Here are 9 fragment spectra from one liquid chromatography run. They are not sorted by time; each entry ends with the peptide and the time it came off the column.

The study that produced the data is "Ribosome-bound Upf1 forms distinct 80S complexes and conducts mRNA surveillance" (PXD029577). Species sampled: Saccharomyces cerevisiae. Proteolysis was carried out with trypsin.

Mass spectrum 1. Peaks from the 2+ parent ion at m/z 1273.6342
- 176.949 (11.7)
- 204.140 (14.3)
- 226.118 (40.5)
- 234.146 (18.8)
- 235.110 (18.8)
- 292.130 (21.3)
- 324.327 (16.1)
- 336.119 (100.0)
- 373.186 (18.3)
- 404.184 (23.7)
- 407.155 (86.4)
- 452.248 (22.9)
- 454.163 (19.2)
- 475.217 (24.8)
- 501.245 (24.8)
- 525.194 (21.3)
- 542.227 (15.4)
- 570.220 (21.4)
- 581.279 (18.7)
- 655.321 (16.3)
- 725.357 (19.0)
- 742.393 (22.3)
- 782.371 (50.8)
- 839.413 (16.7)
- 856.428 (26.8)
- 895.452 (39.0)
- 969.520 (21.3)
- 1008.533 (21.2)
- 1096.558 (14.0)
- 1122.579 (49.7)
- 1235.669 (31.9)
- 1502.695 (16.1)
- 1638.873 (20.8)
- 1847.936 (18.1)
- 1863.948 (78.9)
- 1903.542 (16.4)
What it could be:
1. DGYAYLPQFQQLNLLSNEFASK (near certain, 99%)
Matched peaks:
- 176.949 (11.7) = ?
- 204.140 (14.3) = ?
- 226.118 (40.5) = PQ internal
- 234.146 (18.8) = y2
- 235.110 (18.8) = YA internal
- 292.130 (21.3) = GYA internal
- 324.327 (16.1) = ?
- 336.119 (100.0) = b3
- 373.186 (18.3) = PQF internal
- 404.184 (23.7) = ?
- 407.155 (86.4) = b4
- 452.248 (22.9) = y4
- 454.163 (19.2) = ?
- 475.217 (24.8) = ?
- 501.245 (24.8) = PQFQ internal
- 525.194 (21.3) = ?
- 542.227 (15.4) = a5
- 570.220 (21.4) = b5
- 581.279 (18.7) = ?
- 655.321 (16.3) = ?
- 725.357 (19.0) = ?
- 742.393 (22.3) = PQFQQL internal
- 782.371 (50.8) = y7
- 839.413 (16.7) = ?
- 856.428 (26.8) = ?
- 895.452 (39.0) = y8
- 969.520 (21.3) = ?
- 1008.533 (21.2) = y9
- 1096.558 (14.0) = ?
- 1122.579 (49.7) = y10
- 1235.669 (31.9) = y11
- 1502.695 (16.1) = ?
- 1638.873 (20.8) = y14
- 1847.936 (18.1) = ?
- 1863.948 (78.9) = y16
- 1903.542 (16.4) = ?
Recorded at 59.4 min

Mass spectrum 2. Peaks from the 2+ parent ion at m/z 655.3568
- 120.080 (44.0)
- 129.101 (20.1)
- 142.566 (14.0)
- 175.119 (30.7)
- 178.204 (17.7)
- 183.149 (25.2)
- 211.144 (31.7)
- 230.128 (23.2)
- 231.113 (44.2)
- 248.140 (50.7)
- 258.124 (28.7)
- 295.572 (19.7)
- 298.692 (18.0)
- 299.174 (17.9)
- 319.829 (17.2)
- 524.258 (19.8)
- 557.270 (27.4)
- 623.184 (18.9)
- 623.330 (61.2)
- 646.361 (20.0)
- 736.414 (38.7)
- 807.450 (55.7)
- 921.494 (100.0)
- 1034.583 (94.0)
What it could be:
1. QFLNALVMAFR (near certain, 99%)
Matched peaks:
- 120.080 (44.0) = imm(F)
- 129.101 (20.1) = ?
- 142.566 (14.0) = ?
- 175.119 (30.7) = y1
- 178.204 (17.7) = ?
- 183.149 (25.2) = ?
- 211.144 (31.7) = ?
- 230.128 (23.2) = ?
- 231.113 (44.2) = ?
- 248.140 (50.7) = a2
- 258.124 (28.7) = b2-H2O
- 295.572 (19.7) = ?
- 298.692 (18.0) = ?
- 299.174 (17.9) = ?
- 319.829 (17.2) = ?
- 524.258 (19.8) = y4
- 557.270 (27.4) = b5-NH3
- 623.184 (18.9) = ?
- 623.330 (61.2) = y5
- 646.361 (20.0) = ?
- 736.414 (38.7) = y6
- 807.450 (55.7) = y7
- 921.494 (100.0) = y8
- 1034.583 (94.0) = y9
Recorded at 57.8 min

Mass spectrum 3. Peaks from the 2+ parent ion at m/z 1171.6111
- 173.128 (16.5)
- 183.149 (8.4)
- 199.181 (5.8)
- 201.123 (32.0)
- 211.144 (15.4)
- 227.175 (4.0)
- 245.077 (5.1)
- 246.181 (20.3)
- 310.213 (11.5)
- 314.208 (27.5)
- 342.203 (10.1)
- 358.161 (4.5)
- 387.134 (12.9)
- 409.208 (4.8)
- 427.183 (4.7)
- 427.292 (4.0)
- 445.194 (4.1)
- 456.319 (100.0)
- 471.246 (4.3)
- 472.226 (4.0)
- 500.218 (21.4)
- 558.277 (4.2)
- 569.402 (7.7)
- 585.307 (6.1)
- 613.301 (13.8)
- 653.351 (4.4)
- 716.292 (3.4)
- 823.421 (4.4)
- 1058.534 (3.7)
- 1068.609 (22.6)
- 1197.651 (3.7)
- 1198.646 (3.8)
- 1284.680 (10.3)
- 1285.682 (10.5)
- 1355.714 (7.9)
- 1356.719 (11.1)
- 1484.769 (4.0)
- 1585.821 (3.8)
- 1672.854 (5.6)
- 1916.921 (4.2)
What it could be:
1. TVLIDESTQASEPEC[+57.0215]LIPIVK (near certain, 99%)
Matched peaks:
- 173.128 (16.5) = a2
- 183.149 (8.4) = IP-CO internal
- 199.181 (5.8) = LI-CO internal
- 201.123 (32.0) = b2
- 211.144 (15.4) = IP internal
- 227.175 (4.0) = LI internal
- 245.077 (5.1) = DE internal
- 246.181 (20.3) = y2
- 310.213 (11.5) = PIV internal
- 314.208 (27.5) = b3
- 342.203 (10.1) = LID internal
- 358.161 (4.5) = IDE internal
- 387.134 (12.9) = PEC[+57.0215] internal
- 409.208 (4.8) = ?
- 427.183 (4.7) = ?
- 427.292 (4.0) = b4
- 445.194 (4.1) = IDES internal
- 456.319 (100.0) = y4
- 471.246 (4.3) = LIDE internal
- 472.226 (4.0) = ?
- 500.218 (21.4) = PEC[+57.0215]L internal
- 558.277 (4.2) = ?
- 569.402 (7.7) = y5
- 585.307 (6.1) = ?
- 613.301 (13.8) = PEC[+57.0215]LI internal
- 653.351 (4.4) = b6-H2O
- 716.292 (3.4) = ?
- 823.421 (4.4) = ?
- 1058.534 (3.7) = b10
- 1068.609 (22.6) = y9
- 1197.651 (3.7) = y10
- 1198.646 (3.8) = y10 M+1
- 1284.680 (10.3) = y11
- 1285.682 (10.5) = y11 M+1
- 1355.714 (7.9) = y12
- 1356.719 (11.1) = y12 M+1
- 1484.769 (4.0) = ?
- 1585.821 (3.8) = ?
- 1672.854 (5.6) = ?
- 1916.921 (4.2) = ?
Recorded at 47.9 min

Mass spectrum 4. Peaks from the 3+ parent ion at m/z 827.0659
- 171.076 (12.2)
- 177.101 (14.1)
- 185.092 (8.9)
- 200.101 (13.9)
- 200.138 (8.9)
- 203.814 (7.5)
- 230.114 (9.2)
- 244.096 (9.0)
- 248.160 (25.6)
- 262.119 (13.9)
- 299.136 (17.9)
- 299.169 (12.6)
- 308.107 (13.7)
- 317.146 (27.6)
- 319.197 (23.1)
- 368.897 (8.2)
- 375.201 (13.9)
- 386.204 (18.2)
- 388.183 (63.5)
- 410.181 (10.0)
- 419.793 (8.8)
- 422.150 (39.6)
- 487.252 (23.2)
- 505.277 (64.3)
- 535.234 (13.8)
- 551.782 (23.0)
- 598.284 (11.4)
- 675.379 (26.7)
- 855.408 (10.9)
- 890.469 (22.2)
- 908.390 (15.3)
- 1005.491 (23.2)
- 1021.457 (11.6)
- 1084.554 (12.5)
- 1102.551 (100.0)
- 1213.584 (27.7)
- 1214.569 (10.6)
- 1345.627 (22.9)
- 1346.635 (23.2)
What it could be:
1. STQAVC[+57.0215]FNLLDQPDSQGIWATK (near certain, 99%)
Matched peaks:
- 171.076 (12.2) = b2-H2O
- 177.101 (14.1) = ?
- 185.092 (8.9) = ?
- 200.101 (13.9) = QA internal
- 200.138 (8.9) = ?
- 203.814 (7.5) = ?
- 230.114 (9.2) = TQ internal
- 244.096 (9.0) = ?
- 248.160 (25.6) = y2
- 262.119 (13.9) = FN internal
- 299.136 (17.9) = b3-H2O
- 299.169 (12.6) = QAV internal
- 308.107 (13.7) = C[+57.0215]F internal
- 317.146 (27.6) = b3
- 319.197 (23.1) = y3
- 368.897 (8.2) = ?
- 375.201 (13.9) = FNL internal
- 386.204 (18.2) = SQGI internal
- 388.183 (63.5) = b4
- 410.181 (10.0) = ?
- 419.793 (8.8) = ?
- 422.150 (39.6) = C[+57.0215]FN internal
- 487.252 (23.2) = b5
- 505.277 (64.3) = y4
- 535.234 (13.8) = C[+57.0215]FNL internal
- 551.782 (23.0) = y10^2
- 598.284 (11.4) = PDSQGI internal
- 675.379 (26.7) = y6
- 855.408 (10.9) = ?
- 890.469 (22.2) = y8
- 908.390 (15.3) = b8
- 1005.491 (23.2) = y9
- 1021.457 (11.6) = b9
- 1084.554 (12.5) = y10-H2O
- 1102.551 (100.0) = y10
- 1213.584 (27.7) = y11-NH3
- 1214.569 (10.6) = ?
- 1345.627 (22.9) = y12
- 1346.635 (23.2) = y12 M+1
Recorded at 49.9 min

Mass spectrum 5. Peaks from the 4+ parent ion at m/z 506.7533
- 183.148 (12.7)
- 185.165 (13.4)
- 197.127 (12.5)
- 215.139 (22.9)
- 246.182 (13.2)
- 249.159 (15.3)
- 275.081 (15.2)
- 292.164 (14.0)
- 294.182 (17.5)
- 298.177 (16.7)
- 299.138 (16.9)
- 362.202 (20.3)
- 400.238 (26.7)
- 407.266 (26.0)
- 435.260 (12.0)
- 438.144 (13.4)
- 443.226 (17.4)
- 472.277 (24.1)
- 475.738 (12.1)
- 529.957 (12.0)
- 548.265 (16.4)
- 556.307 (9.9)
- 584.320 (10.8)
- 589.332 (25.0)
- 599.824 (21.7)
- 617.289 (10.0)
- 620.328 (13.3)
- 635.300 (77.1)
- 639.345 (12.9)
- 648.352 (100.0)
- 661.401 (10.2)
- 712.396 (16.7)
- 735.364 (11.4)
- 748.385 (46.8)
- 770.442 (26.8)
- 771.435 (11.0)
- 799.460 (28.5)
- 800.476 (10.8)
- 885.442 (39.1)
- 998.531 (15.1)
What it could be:
1. NC[+57.0215]YYKPSILHLSGEGSAK (near certain, 99%)
Matched peaks:
- 183.148 (12.7) = ?
- 185.165 (13.4) = ?
- 197.127 (12.5) = ?
- 215.139 (22.9) = ?
- 246.182 (13.2) = ?
- 249.159 (15.3) = ?
- 275.081 (15.2) = b2
- 292.164 (14.0) = YK internal
- 294.182 (17.5) = ?
- 298.177 (16.7) = PSI internal
- 299.138 (16.9) = ?
- 362.202 (20.3) = y4
- 400.238 (26.7) = ?
- 407.266 (26.0) = ?
- 435.260 (12.0) = ?
- 438.144 (13.4) = b3
- 443.226 (17.4) = y9^2
- 472.277 (24.1) = ?
- 475.738 (12.1) = ?
- 529.957 (12.0) = ?
- 548.265 (16.4) = y6
- 556.307 (9.9) = y11^2
- 584.320 (10.8) = ?
- 589.332 (25.0) = ?
- 599.824 (21.7) = y12^2
- 617.289 (10.0) = y7-H2O
- 620.328 (13.3) = ?
- 635.300 (77.1) = y7
- 639.345 (12.9) = y13-H2O^2
- 648.352 (100.0) = y13^2
- 661.401 (10.2) = PSILHL internal
- 712.396 (16.7) = y14^2
- 735.364 (11.4) = ?
- 748.385 (46.8) = y8
- 770.442 (26.8) = ?
- 771.435 (11.0) = ?
- 799.460 (28.5) = ?
- 800.476 (10.8) = ?
- 885.442 (39.1) = y9
- 998.531 (15.1) = y10
Recorded at 30.5 min

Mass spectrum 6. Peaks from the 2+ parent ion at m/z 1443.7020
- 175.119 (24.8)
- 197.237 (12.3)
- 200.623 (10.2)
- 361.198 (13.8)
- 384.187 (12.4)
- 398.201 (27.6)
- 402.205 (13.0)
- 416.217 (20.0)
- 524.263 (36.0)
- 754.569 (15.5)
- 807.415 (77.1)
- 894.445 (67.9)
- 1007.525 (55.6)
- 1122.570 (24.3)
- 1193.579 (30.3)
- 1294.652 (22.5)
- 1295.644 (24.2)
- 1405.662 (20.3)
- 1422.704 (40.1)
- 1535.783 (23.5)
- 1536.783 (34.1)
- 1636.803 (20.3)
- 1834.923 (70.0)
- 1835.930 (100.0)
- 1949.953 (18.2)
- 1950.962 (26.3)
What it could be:
1. ISNTVQFM[+15.9949]DPTTLQTADLSPSVYWR (near certain, 99%)
Matched peaks:
- 175.119 (24.8) = y1
- 197.237 (12.3) = ?
- 200.623 (10.2) = ?
- 361.198 (13.8) = y2
- 384.187 (12.4) = ?
- 398.201 (27.6) = b4-H2O
- 402.205 (13.0) = ?
- 416.217 (20.0) = b4
- 524.263 (36.0) = y3
- 754.569 (15.5) = ?
- 807.415 (77.1) = y6
- 894.445 (67.9) = y7
- 1007.525 (55.6) = y8
- 1122.570 (24.3) = y9
- 1193.579 (30.3) = y10
- 1294.652 (22.5) = y11
- 1295.644 (24.2) = ?
- 1405.662 (20.3) = y12-NH3
- 1422.704 (40.1) = y12
- 1535.783 (23.5) = y13
- 1536.783 (34.1) = y13 M+1
- 1636.803 (20.3) = y14
- 1834.923 (70.0) = y16
- 1835.930 (100.0) = y16 M+1
- 1949.953 (18.2) = y17
- 1950.962 (26.3) = y17 M+1
Recorded at 49.5 min

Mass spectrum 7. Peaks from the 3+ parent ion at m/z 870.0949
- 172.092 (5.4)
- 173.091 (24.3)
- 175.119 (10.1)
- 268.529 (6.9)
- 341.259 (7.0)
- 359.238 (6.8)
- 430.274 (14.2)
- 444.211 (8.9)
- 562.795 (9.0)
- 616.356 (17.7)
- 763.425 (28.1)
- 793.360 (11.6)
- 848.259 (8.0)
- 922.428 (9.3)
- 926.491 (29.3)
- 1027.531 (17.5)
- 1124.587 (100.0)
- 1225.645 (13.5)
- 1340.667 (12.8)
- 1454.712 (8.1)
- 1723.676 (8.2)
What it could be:
1. TAVSGETFFITNDTPTYFWALAR (near certain, 99%)
Matched peaks:
- 172.092 (5.4) = ?
- 173.091 (24.3) = b2
- 175.119 (10.1) = y1
- 268.529 (6.9) = ?
- 341.259 (7.0) = ?
- 359.238 (6.8) = y3
- 430.274 (14.2) = y4
- 444.211 (8.9) = ITND internal
- 562.795 (9.0) = y9^2
- 616.356 (17.7) = y5
- 763.425 (28.1) = y6
- 793.360 (11.6) = b8
- 848.259 (8.0) = ?
- 922.428 (9.3) = b9-H2O
- 926.491 (29.3) = y7
- 1027.531 (17.5) = y8
- 1124.587 (100.0) = y9
- 1225.645 (13.5) = y10
- 1340.667 (12.8) = y11
- 1454.712 (8.1) = y12
- 1723.676 (8.2) = ?
Recorded at 60.3 min

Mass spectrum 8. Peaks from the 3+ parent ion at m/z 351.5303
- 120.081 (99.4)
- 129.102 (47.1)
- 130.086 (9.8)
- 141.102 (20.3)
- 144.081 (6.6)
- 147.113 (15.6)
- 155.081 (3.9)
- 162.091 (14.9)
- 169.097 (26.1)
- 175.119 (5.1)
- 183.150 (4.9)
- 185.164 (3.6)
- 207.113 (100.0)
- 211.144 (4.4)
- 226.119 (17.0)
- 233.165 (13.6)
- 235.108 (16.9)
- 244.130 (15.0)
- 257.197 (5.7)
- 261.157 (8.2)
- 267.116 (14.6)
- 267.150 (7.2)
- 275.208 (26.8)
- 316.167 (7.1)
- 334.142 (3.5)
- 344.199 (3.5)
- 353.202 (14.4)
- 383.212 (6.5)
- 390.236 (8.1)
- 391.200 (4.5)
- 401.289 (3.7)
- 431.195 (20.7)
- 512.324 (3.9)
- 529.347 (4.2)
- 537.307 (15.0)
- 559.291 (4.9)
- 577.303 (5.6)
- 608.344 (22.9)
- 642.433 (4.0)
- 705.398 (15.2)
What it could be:
1. SFLPAFDKK (near certain, 99%)
Matched peaks:
- 120.081 (99.4) = imm(F)
- 129.102 (47.1) = y1-H2O
- 130.086 (9.8) = y1-NH3
- 141.102 (20.3) = PA-CO internal
- 144.081 (6.6) = ?
- 147.113 (15.6) = y1
- 155.081 (3.9) = ?
- 162.091 (14.9) = ?
- 169.097 (26.1) = PA internal
- 175.119 (5.1) = ?
- 183.150 (4.9) = LP-CO internal
- 185.164 (3.6) = ?
- 207.113 (100.0) = a2
- 211.144 (4.4) = LP internal
- 226.119 (17.0) = ?
- 233.165 (13.6) = ?
- 235.108 (16.9) = b2
- 244.130 (15.0) = DK internal
- 257.197 (5.7) = y2-H2O
- 261.157 (8.2) = ?
- 267.116 (14.6) = ?
- 267.150 (7.2) = ?
- 275.208 (26.8) = y2
- 316.167 (7.1) = PAF internal
- 334.142 (3.5) = AFD internal
- 344.199 (3.5) = y6-H2O^2
- 353.202 (14.4) = y6^2
- 383.212 (6.5) = ?
- 390.236 (8.1) = y3
- 391.200 (4.5) = FDK internal
- 401.289 (3.7) = ?
- 431.195 (20.7) = PAFD internal
- 512.324 (3.9) = ?
- 529.347 (4.2) = ?
- 537.307 (15.0) = y4
- 559.291 (4.9) = PAFDK internal
- 577.303 (5.6) = ?
- 608.344 (22.9) = y5
- 642.433 (4.0) = ?
- 705.398 (15.2) = y6
Recorded at 34.7 min

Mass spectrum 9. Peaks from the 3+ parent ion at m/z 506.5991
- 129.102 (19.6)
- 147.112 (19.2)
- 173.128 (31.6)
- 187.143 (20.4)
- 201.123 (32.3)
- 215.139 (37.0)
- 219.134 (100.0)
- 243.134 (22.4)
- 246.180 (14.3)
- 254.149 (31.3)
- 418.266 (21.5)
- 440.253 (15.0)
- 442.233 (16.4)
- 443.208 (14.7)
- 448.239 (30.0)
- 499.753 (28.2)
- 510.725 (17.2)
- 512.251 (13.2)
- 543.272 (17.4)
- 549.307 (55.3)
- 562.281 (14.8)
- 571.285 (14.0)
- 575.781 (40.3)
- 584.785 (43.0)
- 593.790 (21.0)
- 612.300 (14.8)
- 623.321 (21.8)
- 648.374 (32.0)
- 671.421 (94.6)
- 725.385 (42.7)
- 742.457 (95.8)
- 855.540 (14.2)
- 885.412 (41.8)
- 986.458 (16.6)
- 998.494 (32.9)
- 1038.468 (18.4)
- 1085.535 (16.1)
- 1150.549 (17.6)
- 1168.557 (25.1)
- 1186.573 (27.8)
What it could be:
1. LEDHKFDLSTITV (near certain, 99%)
Matched peaks:
- 129.102 (19.6) = ?
- 147.112 (19.2) = ?
- 173.128 (31.6) = ?
- 187.143 (20.4) = ?
- 201.123 (32.3) = y2-H2O
- 215.139 (37.0) = a2
- 219.134 (100.0) = y2
- 243.134 (22.4) = b2
- 246.180 (14.3) = ?
- 254.149 (31.3) = ?
- 418.266 (21.5) = ?
- 440.253 (15.0) = ?
- 442.233 (16.4) = ?
- 443.208 (14.7) = b7^2
- 448.239 (30.0) = ?
- 499.753 (28.2) = b8^2
- 510.725 (17.2) = ?
- 512.251 (13.2) = ?
- 543.272 (17.4) = b9^2
- 549.307 (55.3) = ?
- 562.281 (14.8) = ?
- 571.285 (14.0) = ?
- 575.781 (40.3) = ?
- 584.785 (43.0) = b10-H2O^2
- 593.790 (21.0) = b10^2
- 612.300 (14.8) = ?
- 623.321 (21.8) = b5
- 648.374 (32.0) = ?
- 671.421 (94.6) = ?
- 725.385 (42.7) = ?
- 742.457 (95.8) = ?
- 855.540 (14.2) = ?
- 885.412 (41.8) = b7
- 986.458 (16.6) = ?
- 998.494 (32.9) = b8
- 1038.468 (18.4) = ?
- 1085.535 (16.1) = b9
- 1150.549 (17.6) = ?
- 1168.557 (25.1) = b10-H2O
- 1186.573 (27.8) = b10
Recorded at 41.3 min